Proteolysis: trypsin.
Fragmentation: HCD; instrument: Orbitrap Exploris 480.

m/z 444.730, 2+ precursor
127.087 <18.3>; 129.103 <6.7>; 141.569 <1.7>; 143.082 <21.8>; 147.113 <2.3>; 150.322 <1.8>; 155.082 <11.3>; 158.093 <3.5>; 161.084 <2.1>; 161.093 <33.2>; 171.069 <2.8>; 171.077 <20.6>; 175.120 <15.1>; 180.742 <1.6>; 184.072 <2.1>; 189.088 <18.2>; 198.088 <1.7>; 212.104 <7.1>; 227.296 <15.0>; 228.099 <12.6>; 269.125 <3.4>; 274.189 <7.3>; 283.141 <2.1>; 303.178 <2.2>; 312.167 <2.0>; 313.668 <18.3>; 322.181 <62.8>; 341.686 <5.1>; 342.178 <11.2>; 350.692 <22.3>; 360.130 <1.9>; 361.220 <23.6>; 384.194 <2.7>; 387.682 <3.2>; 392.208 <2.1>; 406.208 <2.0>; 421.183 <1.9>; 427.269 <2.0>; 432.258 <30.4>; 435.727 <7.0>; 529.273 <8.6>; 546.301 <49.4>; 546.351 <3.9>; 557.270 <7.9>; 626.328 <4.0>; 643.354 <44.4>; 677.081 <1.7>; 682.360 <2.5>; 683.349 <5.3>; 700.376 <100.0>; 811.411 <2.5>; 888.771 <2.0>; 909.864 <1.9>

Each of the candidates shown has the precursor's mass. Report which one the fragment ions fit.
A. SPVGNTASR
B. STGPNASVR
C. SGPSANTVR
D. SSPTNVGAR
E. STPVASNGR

Pick B, STGPNASVR. For the b and y ions, the match counts are 1 for A, 10 for B, 2 for C, 2 for D and 4 for E.

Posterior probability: 99%
What each peak is: internal GP-CO = 127.087 | internal GP = 155.082 | y1-NH3 = 158.093 | a2 = 161.093 | b2-H2O = 171.077 | y1 = 175.120 | b2 = 189.088 | internal PN = 212.104 | b3-H2O = 228.099 | internal GPN = 269.125 | y2 = 274.189 | internal PNA = 283.141 | y6-NH3^2 = 313.668 | y6^2 = 322.181 | y7-H2O^2 = 341.686 | y7-NH3^2 = 342.178 | y7^2 = 350.692 | y3 = 361.220 | y8-H2O^2 = 392.208 | y4 = 432.258 | precursor-H2O^2 = 435.727 | y5-NH3 = 529.273 | y5 = 546.301 | y6-NH3 = 626.328 | y6 = 643.354 | y7-H2O = 682.360 | y7-NH3 = 683.349 | y7 = 700.376